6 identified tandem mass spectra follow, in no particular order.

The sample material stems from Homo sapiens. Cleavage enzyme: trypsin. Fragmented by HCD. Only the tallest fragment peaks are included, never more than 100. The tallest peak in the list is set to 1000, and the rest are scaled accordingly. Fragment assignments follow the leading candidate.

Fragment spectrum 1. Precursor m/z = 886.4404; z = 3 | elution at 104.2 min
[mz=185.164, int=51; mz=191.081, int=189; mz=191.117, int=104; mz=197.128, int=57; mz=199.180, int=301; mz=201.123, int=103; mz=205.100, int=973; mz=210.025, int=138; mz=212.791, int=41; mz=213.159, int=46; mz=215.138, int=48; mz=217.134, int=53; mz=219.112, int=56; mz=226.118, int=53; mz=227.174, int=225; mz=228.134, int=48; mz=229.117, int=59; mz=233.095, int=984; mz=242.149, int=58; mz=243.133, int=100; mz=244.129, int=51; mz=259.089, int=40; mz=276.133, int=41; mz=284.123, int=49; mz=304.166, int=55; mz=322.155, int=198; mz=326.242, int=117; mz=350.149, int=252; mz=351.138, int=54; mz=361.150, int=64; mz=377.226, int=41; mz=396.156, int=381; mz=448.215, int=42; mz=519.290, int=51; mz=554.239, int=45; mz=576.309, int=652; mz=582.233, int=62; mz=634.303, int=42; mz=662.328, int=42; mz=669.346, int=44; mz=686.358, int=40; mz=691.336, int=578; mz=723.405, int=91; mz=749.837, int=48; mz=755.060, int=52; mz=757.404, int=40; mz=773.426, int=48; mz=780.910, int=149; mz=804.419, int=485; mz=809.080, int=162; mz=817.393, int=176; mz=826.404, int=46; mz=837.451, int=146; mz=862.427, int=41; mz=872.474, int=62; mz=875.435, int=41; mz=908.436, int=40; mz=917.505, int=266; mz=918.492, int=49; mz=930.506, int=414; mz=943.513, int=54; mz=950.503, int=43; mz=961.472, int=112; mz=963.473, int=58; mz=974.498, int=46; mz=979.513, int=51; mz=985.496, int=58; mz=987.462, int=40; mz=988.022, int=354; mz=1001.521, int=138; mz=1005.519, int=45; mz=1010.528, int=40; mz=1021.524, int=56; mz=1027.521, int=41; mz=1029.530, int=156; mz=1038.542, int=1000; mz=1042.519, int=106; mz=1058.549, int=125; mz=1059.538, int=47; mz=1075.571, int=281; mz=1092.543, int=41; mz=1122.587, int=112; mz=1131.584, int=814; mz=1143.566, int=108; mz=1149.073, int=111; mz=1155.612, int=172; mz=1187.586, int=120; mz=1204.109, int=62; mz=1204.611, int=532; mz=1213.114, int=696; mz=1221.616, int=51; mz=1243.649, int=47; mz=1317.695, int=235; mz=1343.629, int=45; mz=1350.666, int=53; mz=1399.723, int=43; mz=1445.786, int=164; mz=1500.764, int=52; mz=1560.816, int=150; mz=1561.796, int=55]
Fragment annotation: 519.290 y4, 576.309 y5 +G, 691.336 y6 +D, 804.419 y7 +L, 917.505 y8 +L, 1075.571 y10 +SA, 1204.611 y11 +E, 1317.695 y12 +I, 1445.786 y13 +K, 723.405 y13^2, 1560.816 y14 +D, 780.910 y14^2, 837.451 y15^2 +L, 930.506 y17^2 +SV, 988.022 y18^2 +D, 1038.542 y19^2 +T, 1131.584 y20^2 +W, 1213.114 y21^2 +Y, 809.080 y21^3, 233.095 b2 +TM, 396.156 b3 +Y, 582.233 b4 +W, 1058.549 y10-NH3, 1187.586 y11-NH3, 979.513 y18-NH3^2, 1029.530 y19-H2O^2, 1122.587 y20-H2O^2, 1204.109 y21-H2O^2, 205.100 a2, 554.239 a4, 185.164 int(VL-CO), 199.180 int(LL-CO), 201.123 int(LD-CO), 213.159 int(VL), 215.138 int(IE-CO), 227.174 int(LL), 229.117 int(LD), 243.133 int(IE), 244.129 int(DK), 322.155 int(YW-CO), 350.149 int(YW)
Proposed peptide: TMYWTDSVLDKIESALLDGSERK
Match confidence: 0.99

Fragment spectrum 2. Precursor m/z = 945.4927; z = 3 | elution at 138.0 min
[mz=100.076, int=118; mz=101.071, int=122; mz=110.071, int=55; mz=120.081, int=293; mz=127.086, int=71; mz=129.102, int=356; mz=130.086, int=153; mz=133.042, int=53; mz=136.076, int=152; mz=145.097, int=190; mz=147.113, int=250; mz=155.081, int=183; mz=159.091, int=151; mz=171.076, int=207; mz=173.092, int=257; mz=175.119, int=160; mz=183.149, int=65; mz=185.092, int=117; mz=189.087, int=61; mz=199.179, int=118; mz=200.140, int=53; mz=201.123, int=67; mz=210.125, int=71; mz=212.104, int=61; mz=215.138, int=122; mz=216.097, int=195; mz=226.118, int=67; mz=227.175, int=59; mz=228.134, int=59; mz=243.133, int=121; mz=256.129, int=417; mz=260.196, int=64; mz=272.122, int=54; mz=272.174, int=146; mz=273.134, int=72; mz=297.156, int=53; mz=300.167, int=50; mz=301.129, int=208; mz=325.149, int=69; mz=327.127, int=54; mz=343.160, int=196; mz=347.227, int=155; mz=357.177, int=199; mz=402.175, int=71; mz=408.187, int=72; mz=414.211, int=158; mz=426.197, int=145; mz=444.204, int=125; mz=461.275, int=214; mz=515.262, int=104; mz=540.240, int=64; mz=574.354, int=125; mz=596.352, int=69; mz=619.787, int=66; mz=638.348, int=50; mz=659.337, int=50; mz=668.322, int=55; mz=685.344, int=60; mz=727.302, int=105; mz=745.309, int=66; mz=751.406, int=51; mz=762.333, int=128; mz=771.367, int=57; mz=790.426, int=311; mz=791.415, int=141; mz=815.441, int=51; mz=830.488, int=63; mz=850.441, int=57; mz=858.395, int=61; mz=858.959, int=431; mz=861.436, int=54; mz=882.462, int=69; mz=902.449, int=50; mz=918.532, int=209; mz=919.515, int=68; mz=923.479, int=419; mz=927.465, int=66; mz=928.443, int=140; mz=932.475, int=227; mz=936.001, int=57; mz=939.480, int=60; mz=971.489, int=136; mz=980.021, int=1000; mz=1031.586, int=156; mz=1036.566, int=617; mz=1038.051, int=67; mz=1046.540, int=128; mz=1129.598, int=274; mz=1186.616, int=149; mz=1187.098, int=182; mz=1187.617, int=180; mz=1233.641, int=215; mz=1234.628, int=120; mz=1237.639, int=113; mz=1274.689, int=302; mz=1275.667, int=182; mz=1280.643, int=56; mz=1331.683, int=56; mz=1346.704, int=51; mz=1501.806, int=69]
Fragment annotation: 147.113 y1 +K, 260.196 y2 +L, 347.227 y3 +S, 461.275 y4 +N, 574.354 y5 +I, 790.426 y7 +SE, 918.532 y8 +K, 1274.689 y11 +NEL, 1501.806 y13 +NI, 751.406 y13^2, 815.441 y14^2 +Q, 858.959 y15^2 +S, 923.479 y16^2 +E, 980.021 y17^2 +L, 1036.566 y18^2 +I, 1129.598 y19^2 +W, 1186.616 y20^2 +N, 1280.643 y22^2 +ST, 173.092 b2 +AT, 762.333 b7, 1187.098 b21^2, 129.102 y1-H2O, 130.086 y1-NH3, 850.441 y15-NH3^2, 155.081 b2-H2O, 256.129 b3-H2O, 343.160 b4-H2O, 444.204 b5-H2O, 745.309 b7-NH3, 858.395 b8-NH3, 971.489 b9-NH3, 145.097 a2, 939.480 p-NH3^3, 171.076 int(TS-H2O), 189.087 int(TS), 199.179 int(IL-CO), 200.140 int(NI-CO), 201.123 int(SL), 215.138 int(LE-CO), 216.097 int(TN), 227.175 int(IL), 228.134 int(NI), 243.133 int(LE), 272.174 int(WI-CO), 273.134 int(NW-CO), 300.167 int(WI), 301.129 int(NW), 357.177 int(INE), 402.175 int(TNW), 414.211 int(NWI), 515.262 int(TNWI), 101.071 imm. Q, 159.091 imm. W
Proposed peptide: ATTSTNWILESQNINELKSEINSLK picked at isotope +1
Match confidence: 0.90

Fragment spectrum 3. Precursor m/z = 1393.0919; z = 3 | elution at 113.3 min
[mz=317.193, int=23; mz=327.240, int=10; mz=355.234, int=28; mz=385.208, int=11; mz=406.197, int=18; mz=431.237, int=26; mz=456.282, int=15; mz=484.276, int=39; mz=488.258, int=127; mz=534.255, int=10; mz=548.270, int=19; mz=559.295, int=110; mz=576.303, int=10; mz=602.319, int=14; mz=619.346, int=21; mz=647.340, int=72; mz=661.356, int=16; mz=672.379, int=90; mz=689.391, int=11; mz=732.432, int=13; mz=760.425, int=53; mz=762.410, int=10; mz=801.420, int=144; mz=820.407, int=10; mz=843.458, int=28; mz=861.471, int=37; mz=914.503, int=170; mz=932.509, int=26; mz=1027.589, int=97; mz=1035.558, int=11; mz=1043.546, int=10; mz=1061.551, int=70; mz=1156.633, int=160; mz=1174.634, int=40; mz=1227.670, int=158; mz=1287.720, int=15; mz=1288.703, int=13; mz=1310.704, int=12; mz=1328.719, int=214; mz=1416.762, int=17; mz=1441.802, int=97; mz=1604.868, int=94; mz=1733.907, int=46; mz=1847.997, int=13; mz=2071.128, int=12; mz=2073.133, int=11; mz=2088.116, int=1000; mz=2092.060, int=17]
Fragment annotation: 317.193 y3 +AAR, 431.237 y4 +N, 488.258 y5 +G, 559.295 y6 +A, 672.379 y7 +L, 801.420 y8 +E, 914.503 y9 +L, 1027.589 y10 +I, 1156.633 y11 +E, 1227.670 y12 +A, 1328.719 y13 +T, 1441.802 y14 +L, 1604.868 y15 +Y, 1733.907 y16 +E, 2088.116 y20, 1310.704 y13-H2O, 1035.558 y20-H2O^2, 355.234 int(AAVL), 406.197 int(LEY)
Proposed peptide: [Carbamyl]-LLRKGNYAERVGAGAPVYMAAVLEYLTAEILELAGNAAR
Match confidence: 0.90

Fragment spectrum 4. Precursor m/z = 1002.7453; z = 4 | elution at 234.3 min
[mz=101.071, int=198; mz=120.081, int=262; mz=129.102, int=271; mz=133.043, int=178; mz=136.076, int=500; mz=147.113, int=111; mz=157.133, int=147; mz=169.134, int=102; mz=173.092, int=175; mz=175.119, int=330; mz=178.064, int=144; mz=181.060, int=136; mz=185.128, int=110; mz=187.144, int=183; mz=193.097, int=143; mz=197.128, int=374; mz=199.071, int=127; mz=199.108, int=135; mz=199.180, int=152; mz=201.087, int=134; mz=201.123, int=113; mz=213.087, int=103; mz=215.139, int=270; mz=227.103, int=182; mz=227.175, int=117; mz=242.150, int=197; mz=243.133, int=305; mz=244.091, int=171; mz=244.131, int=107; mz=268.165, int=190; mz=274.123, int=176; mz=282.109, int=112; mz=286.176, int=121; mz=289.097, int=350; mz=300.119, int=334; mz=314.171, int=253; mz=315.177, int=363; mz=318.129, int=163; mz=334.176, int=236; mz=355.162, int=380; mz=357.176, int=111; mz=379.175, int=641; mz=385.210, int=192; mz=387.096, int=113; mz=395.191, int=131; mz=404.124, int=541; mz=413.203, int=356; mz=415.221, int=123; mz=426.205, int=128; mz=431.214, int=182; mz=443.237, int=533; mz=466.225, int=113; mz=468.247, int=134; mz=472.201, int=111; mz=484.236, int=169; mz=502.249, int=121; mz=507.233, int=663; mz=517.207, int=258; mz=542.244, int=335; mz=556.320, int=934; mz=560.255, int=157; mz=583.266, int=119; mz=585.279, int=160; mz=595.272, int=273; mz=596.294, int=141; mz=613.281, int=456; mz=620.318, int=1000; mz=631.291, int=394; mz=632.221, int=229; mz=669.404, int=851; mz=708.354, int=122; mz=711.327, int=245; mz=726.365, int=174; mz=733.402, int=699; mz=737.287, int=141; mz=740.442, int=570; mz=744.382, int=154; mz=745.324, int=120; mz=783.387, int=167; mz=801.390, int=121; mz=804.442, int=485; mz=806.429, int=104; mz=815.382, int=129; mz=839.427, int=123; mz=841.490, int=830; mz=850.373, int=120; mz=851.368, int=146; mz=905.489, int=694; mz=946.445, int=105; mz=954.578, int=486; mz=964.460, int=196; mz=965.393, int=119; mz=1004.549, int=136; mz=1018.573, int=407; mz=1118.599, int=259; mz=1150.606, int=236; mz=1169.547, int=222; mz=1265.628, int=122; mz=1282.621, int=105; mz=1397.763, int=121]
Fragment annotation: 175.119 y1 +R, 379.175 y3 +GM[Oxidation], 507.233 y4 +Q, 620.318 y5 +I, 733.402 y6 +I, 804.442 y7 +A, 905.489 y8 +T, 1018.573 y9 +L, 1150.606 y20^2, 318.129 b3 +EST, 431.214 b4 +L, 560.255 b5 +E, 631.291 b6 +A, 744.382 b7 +I, 801.390 b8 +G, 964.460 b9 +Y, 315.177 y3-CH4SO, 443.237 y4-CH4SO, 556.320 y5-CH4SO, 669.404 y6-CH4SO, 740.442 y7-CH4SO, 841.490 y8-CH4SO, 954.578 y9-CH4SO, 1118.599 y20-CH4SO^2, 199.071 b2-H2O, 300.119 b3-H2O, 413.203 b4-H2O, 542.244 b5-H2O, 613.281 b6-H2O, 726.365 b7-H2O, 783.387 b8-H2O, 946.445 b9-H2O, 242.150 int(AIG), 268.165 int(LTA-H2O), 286.176 int(LTA), 314.171 int(LEA), 334.176 int(IGY), 355.162 int(PEQ), 357.176 int(QDI), 404.124 int(C[Carbamidomethyl]QD), 415.221 int(TLEA), 468.247 int(PEQL), 472.201 int(QDID), 517.207 int(IC[Carbamidomethyl]QD), 711.327 int(PEQLQD), 101.071 imm. Q, 133.043 imm. C(cam), 136.076 imm. Y
Proposed peptide: ESTLEAIGYIC[Carbamidomethyl]QDIDPEQLQDKSNEILTAIIQGM[Oxidation]R
Match confidence: 0.90

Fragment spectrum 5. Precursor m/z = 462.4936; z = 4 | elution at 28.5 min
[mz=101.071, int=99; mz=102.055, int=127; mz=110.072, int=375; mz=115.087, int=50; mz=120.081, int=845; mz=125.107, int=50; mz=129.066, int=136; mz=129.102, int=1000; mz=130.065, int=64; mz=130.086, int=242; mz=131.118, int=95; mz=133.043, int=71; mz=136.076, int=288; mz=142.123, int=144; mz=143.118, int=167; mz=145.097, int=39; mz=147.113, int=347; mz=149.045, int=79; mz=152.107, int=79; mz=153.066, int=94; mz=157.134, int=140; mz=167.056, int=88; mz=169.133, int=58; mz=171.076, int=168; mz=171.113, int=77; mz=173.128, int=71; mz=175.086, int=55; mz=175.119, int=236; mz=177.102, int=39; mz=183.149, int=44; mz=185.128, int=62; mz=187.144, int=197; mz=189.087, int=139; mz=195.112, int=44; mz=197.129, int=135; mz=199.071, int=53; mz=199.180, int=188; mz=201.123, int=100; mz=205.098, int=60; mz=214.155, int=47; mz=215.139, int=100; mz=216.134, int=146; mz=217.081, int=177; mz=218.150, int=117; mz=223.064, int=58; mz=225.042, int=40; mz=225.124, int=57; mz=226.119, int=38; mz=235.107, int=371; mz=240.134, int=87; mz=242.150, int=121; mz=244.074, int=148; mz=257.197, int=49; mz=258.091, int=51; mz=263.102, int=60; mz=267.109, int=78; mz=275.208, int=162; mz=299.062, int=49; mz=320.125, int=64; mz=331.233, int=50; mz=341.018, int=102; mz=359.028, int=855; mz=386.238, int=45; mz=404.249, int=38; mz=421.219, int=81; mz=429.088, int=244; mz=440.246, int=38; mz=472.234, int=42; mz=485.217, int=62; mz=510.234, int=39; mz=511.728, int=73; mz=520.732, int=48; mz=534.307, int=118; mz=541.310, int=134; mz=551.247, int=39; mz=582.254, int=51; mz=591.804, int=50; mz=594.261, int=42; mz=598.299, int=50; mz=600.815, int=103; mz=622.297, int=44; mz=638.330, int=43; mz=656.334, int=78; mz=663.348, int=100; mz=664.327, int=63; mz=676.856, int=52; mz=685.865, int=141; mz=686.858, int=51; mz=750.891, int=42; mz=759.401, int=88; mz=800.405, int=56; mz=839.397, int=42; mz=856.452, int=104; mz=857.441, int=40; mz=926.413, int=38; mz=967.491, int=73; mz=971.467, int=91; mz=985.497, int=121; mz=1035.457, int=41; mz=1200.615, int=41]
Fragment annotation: 147.113 y1 +K, 275.208 y2 +K, 404.249 y3 +E, 541.310 y4 +H, 656.334 y5 +D, 856.452 y7 +SI, 985.497 y8 +E, 1200.615 y10 +SK, 600.815 y10^2, 685.865 y12^2 +GL, 759.401 y13^2 +F, 215.139 b2 +LT, 129.102 y1-H2O, 130.086 y1-NH3, 257.197 y2-H2O, 386.238 y3-H2O, 638.330 y5-H2O, 967.491 y8-H2O, 591.804 y10-H2O^2, 676.856 y12-H2O^2, 750.891 y13-NH3^2, 197.129 b2-H2O, 187.144 a2, 320.125 int(DFG), 510.234 int(DHEK), 102.055 imm. E, 110.072 imm. H, 120.081 imm. F
Proposed peptide: LTDFGLSKESIDHEKK
Match confidence: 0.99

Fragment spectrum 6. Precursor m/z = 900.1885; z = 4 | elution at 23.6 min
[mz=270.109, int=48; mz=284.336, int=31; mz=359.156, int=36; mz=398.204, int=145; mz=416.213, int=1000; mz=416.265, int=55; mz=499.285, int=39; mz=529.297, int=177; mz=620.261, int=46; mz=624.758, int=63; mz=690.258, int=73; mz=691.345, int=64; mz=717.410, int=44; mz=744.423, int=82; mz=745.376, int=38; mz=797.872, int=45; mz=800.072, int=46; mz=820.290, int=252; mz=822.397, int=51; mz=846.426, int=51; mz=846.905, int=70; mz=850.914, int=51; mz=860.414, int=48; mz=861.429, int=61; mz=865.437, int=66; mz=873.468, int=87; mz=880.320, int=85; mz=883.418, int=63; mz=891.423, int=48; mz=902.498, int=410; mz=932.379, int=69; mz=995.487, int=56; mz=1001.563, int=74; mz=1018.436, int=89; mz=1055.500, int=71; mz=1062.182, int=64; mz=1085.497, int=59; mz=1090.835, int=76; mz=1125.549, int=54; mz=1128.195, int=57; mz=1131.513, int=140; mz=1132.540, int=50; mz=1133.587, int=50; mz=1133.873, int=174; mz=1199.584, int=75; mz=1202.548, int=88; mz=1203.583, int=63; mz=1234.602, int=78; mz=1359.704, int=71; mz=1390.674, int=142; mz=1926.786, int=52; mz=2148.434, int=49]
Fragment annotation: 416.213 y4, 529.297 y5 +L, 744.423 y7 +SK, 873.468 y8 +E, 1001.563 y9 +K, 1390.674 y12 +EEM, 745.376 y13^2 +V, 995.487 y17^2, 1090.835 y28^3, 1018.436 b9, 1131.513 b10 +I, 1202.548 b11 +A, 398.204 y4-H2O, 1125.549 y19-H2O^2, 270.109 int(PGD), 359.156 int(KDD)
Proposed peptide: AKKDDTDDEIAKYDGKWEVEEMKESKLPGDK
Match confidence: 0.90